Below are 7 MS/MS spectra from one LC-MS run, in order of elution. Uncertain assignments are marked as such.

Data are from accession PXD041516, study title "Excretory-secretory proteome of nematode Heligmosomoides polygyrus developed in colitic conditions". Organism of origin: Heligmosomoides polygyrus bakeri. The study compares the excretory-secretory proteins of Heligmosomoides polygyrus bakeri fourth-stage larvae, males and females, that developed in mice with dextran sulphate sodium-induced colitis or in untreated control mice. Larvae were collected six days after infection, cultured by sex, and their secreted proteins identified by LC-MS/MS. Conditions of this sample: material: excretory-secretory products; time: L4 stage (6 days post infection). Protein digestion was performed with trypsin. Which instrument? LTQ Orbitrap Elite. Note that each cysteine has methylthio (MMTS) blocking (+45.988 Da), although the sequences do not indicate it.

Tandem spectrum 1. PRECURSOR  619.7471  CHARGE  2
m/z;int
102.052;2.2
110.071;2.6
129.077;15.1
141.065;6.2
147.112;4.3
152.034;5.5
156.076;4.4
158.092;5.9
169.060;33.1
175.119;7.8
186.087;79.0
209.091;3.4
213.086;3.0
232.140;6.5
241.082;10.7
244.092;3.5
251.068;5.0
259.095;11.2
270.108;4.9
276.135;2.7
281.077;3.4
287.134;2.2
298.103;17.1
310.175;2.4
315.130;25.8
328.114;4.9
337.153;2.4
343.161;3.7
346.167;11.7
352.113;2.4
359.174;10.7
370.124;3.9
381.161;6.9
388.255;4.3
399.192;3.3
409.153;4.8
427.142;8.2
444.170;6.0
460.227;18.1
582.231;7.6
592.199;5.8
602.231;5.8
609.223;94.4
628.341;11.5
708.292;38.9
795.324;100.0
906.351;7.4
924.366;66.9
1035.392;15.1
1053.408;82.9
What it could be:
#1 ENAESMEDDAK, probability 95%
Modifications: none; Backbone bonds with an ion: 5 of 10; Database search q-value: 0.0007; Termini: one end was not made by the enzyme
What each peak is: 147.112 [y1] | 708.292 [y6] | 795.324 [y7] | 924.366 [y8] | 244.092 [b2] | 315.130 [b3] | 444.170 [b4] | 906.351 [y8-H2O] | 298.103 [b3-NH3] | 427.142 [b4-NH3] | 287.134 [a3]

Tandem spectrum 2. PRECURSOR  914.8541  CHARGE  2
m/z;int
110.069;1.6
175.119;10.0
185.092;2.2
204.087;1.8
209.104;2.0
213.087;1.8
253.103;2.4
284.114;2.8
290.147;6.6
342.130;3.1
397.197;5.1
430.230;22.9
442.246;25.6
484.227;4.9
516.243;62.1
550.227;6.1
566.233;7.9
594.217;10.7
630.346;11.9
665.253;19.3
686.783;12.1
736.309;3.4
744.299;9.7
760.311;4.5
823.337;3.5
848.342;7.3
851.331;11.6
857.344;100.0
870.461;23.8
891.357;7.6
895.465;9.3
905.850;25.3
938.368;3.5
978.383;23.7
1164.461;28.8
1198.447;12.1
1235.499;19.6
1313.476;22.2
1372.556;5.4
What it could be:
#1 DPEDHAWSMEDPEDR, probability 99%
Modifications: none; Backbone bonds with an ion: 13 of 14; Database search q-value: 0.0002; Termini: one end was not made by the enzyme
What each peak is: 175.119 [y1] | 290.147 [y2] | 516.243 [y4] | 760.311 [y6] | 891.357 [y7] | 978.383 [y8] | 1164.461 [y9] | 1235.499 [y10] | 1372.556 [y11] | 686.783 [y11++] | 744.299 [y12++] | 857.344 [y14++] | 213.087 [b2] | 342.130 [b3] | 594.217 [b5] | 665.253 [b6] | 851.331 [b7] | 938.368 [b8] | 1198.447 [b10] | 1313.476 [b11] | 848.342 [y14-H2O++] | 185.092 [a2] | 823.337 [a7] | 905.850 [p-H2O++] | 209.104 [HA internal] | 550.227 [PEDHA internal] | 736.309 [PEDHAW internal]

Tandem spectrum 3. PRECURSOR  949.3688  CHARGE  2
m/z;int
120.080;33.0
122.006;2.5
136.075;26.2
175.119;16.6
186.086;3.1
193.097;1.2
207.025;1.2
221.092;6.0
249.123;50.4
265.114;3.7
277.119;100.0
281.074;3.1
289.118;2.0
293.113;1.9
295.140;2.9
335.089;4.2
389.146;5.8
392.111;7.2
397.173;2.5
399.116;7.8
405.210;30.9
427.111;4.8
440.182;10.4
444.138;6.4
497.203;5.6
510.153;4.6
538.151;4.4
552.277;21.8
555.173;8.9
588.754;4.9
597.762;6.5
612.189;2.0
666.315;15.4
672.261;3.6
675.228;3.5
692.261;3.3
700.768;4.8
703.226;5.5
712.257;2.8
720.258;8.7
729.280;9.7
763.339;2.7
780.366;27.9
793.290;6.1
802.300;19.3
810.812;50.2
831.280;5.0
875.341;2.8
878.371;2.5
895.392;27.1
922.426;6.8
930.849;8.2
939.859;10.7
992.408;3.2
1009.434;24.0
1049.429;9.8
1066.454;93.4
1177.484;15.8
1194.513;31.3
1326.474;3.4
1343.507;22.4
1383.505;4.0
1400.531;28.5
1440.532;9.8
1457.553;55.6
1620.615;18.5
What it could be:
#1 FEYGGCQGNDNNFETR at M+1, probability 99%
Modifications: only the fixed ones; Backbone bonds with an ion: 14 of 15; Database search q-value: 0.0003
What each peak is: 175.119 [y1] | 405.210 [y3] | 552.277 [y4] | 666.315 [y5] | 780.366 [y6] | 895.392 [y7] | 1009.434 [y8] | 1066.454 [y9] | 1194.513 [y10] | 597.762 [y10++] | 1343.507 [y11] | 672.261 [y11++] | 1400.531 [y12] | 700.768 [y12++] | 1457.553 [y13] | 729.280 [y13++] | 1620.615 [y14] | 810.812 [y14++] | 875.341 [y15++] | 277.119 [b2] | 440.182 [b3] | 497.203 [b4] | 703.226 [b6] | 831.280 [b7] | 763.339 [y6-NH3] | 878.371 [y7-NH3] | 992.408 [y8-NH3] | 1049.429 [y9-NH3] | 1177.484 [y10-NH3] | 588.754 [y10-H2O++] | 1326.474 [y11-NH3] | 1383.505 [y12-NH3] | 692.261 [y12-NH3++] | 1440.532 [y13-NH3] | 802.300 [y14-NH3++] | 249.123 [a2] | 675.228 [a6] | 939.859 [p-H2O++] | 186.086 [QG internal] | 193.097 [YG-CO internal] | 207.025 [GC internal] | 221.092 [YG internal] | 293.113 [EY internal] | 427.111 [YGGC internal] | 120.080 [imm(F)] | 136.075 [imm(Y)]

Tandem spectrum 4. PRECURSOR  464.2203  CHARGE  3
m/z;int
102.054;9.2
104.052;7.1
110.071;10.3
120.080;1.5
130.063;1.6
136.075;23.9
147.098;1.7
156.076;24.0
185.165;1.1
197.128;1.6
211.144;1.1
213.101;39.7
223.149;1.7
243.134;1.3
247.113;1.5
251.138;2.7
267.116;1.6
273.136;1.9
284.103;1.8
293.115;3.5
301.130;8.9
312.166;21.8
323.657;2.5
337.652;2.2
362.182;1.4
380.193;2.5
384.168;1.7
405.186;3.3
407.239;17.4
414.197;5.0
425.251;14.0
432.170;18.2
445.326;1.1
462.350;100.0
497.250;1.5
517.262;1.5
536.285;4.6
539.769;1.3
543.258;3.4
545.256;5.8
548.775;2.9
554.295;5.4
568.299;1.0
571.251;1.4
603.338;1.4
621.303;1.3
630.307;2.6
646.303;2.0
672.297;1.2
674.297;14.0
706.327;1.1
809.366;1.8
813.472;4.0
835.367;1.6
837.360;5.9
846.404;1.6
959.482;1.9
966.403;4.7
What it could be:
#1 MYHIEYEIVGH, probability 99%
Modifications: none; Backbone bonds with an ion: 10 of 10; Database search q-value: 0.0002; Termini: one end was not made by the enzyme
What each peak is: 156.076 [y1] | 213.101 [y2] | 312.166 [y3] | 425.251 [y4] | 554.295 [y5] | 846.404 [y7] | 959.482 [y8] | 548.775 [y9++] | 630.307 [y10++] | 432.170 [b3] | 545.256 [b4] | 674.297 [b5] | 337.652 [b5++] | 837.360 [b6] | 966.403 [b7] | 407.239 [y4-H2O] | 536.285 [y5-H2O] | 539.769 [y9-H2O++] | 621.303 [y10-H2O++] | 267.116 [a2] | 517.262 [a4] | 646.303 [a5] | 809.366 [a6] | 243.134 [IE internal] | 273.136 [YH-CO internal] | 293.115 [EY internal] | 301.130 [YH internal] | 362.182 [HIE-H2O internal] | 380.193 [HIE internal] | 543.258 [YHIE internal] | 102.054 [imm(E)] | 104.052 [imm(M)] | 110.071 [imm(H)] | 136.075 [imm(Y)]

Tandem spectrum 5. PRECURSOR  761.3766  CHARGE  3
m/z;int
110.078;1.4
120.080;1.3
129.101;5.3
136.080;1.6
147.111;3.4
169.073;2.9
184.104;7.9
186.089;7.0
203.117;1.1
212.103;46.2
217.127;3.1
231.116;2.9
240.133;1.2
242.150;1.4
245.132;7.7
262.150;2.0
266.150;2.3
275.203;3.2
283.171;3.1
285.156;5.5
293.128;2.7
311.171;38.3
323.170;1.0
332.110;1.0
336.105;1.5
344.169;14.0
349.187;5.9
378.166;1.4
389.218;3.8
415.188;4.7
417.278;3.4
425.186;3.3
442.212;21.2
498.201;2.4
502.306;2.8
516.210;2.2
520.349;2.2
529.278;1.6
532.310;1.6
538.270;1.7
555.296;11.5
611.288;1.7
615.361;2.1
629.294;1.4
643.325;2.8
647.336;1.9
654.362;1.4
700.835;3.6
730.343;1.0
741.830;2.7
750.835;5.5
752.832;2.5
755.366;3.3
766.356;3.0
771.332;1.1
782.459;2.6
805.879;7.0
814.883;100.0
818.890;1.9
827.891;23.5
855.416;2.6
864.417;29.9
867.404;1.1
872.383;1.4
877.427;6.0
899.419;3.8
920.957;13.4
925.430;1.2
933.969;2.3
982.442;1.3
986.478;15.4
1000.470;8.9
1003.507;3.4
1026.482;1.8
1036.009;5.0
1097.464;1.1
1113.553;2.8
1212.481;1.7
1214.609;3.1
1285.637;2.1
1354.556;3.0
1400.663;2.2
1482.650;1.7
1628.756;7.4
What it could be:
#1 (+26)-ANVMLVPMDATITHDDDAAKK, probability 80%
What each peak is: 147.111 [y1] | 417.278 [y4] | 532.310 [y5] | 647.336 [y6] | 899.419 [y8] | 1000.470 [y9] | 1113.553 [y10] | 1214.609 [y11] | 1285.637 [y12] | 643.325 [y12++] | 1400.663 [y13] | 700.835 [y13++] | 766.356 [y14++] | 1628.756 [y15] | 814.883 [y15++] | 864.417 [y16++] | 920.957 [y17++] | 986.478 [y18++] | 1036.009 [y19++] | 212.103 [b2] | 311.171 [b3] | 442.212 [b4] | 555.296 [b5] | 654.362 [b6] | 129.101 [y1-H2O] | 805.879 [y15-H2O++] | 855.416 [y16-H2O++] | 425.186 [b4-NH3] | 538.270 [b5-NH3] | 867.404 [b16-NH3++] | 755.366 [p-H2O+++] | 231.116 [VM internal] | 245.132 [ML internal] | 516.210 [PMDAT internal] | 629.294 [PMDATI internal]

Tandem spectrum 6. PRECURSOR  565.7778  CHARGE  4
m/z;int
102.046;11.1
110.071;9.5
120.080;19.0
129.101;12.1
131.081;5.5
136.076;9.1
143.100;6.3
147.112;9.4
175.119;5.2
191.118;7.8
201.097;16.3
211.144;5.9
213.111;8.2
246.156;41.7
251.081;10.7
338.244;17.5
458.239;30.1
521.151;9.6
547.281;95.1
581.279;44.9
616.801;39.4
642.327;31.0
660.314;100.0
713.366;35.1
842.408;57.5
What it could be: unidentified

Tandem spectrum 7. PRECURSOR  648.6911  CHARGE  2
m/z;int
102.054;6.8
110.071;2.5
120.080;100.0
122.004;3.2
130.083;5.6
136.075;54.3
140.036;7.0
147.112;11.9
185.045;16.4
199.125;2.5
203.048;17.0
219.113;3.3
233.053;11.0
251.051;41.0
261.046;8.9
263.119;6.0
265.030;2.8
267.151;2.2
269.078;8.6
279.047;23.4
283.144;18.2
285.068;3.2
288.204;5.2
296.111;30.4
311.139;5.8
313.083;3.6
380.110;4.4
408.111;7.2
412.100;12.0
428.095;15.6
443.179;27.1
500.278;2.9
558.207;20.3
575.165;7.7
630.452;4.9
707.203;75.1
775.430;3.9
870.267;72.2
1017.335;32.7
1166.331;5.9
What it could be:
#1 ECFYCDFCK at M+1, probability 99%
Modifications: only the fixed ones; Backbone bonds with an ion: 8 of 8; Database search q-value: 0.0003
What each peak is: 147.112 [y1] | 296.111 [y2] | 443.179 [y3] | 558.207 [y4] | 707.203 [y5] | 870.267 [y6] | 1017.335 [y7] | 1166.331 [y8] | 279.047 [b2] | 102.054 [a1] | 251.051 [a2] | 265.030 [CD internal] | 283.144 [FY-CO internal] | 311.139 [FY internal] | 412.100 [CDF internal] | 428.095 [YCD internal] | 575.165 [FYCD internal] | 120.080 [imm(F)] | 136.075 [imm(Y)]